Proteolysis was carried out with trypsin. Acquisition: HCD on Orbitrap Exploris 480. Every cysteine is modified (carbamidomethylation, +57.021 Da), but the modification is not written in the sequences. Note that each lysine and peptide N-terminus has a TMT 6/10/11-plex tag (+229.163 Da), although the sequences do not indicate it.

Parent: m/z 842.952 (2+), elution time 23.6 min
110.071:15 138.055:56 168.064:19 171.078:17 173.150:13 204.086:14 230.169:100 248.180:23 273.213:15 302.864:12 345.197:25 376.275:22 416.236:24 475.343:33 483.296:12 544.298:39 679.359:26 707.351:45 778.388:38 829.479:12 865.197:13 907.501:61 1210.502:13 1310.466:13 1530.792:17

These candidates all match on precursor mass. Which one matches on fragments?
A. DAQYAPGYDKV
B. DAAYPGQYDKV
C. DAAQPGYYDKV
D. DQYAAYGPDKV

Answer: A (DAQYAPGYDKV). The number of matched b and y ions is 7 for A, 3 for B, 3 for C and 5 for D.

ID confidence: 99%
Explained peaks: {"230.169": "whole tag", "345.197": "b1", "416.236": "b2", "475.343": "y2", "544.298": "b3", "679.359": "a4", "707.351": "b4", "778.388": "b5", "907.501": "y6"}